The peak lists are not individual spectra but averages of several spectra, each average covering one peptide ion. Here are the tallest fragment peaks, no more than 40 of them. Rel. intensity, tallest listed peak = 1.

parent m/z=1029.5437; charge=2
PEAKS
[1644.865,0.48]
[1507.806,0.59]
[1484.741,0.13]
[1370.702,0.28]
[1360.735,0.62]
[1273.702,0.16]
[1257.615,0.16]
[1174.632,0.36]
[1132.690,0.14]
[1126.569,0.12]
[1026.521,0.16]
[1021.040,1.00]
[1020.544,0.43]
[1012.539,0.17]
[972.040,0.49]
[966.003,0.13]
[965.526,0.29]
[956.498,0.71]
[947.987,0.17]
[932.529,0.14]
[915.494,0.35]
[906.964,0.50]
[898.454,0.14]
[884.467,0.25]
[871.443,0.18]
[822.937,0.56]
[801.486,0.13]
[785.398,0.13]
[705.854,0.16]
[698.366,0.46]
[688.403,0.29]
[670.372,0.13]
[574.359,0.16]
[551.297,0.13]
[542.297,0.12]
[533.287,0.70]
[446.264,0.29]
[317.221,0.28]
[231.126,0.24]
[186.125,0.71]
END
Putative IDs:
- DIGKHFSVNQMINKEAVK, probability 99%
Modified residues: none | Elemental formula: C90H148N26O27S | Monoisotopic mass: 2057.0728 Da | Intensity explained: 89% | Bonds covered: 15 of 17 | Protein: Tyrosine--tRNA ligase (tyrS, P0AGJ9) | Residues: 141-158
Peak identities: 1021.040 parent-NH3²⁺, 186.125 int. GK, 956.498 b_17²⁺, 533.287 b_5-H2O, 1360.735 y_12, 1507.806 y_13, 822.937 y_14²⁺, 906.964 b_16²⁺, 972.040 y_17²⁺, 1644.865 y_14, 698.366 b_6, 1020.544 parent-H2O²⁺, 1174.632 y_10, 915.494 y_16²⁺, 446.264 y_4, 688.403 y_6, 1370.702 b_12, 317.221 y_3, 884.467 b_8, 871.443 b_15²⁺, 947.987 b_17-NH3²⁺, 1257.615 b_11, 1273.702 y_11, 574.359 y_5, 898.454 b_16-NH3²⁺, 932.529 y_8, 801.486 y_7, 785.398 b_7, 670.372 a_6, 1484.741 b_13, 551.297 b_5, 1126.569 b_10

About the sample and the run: The sample analysed here came from Escherichia coli. For these spectra the fragmentation method was HCD.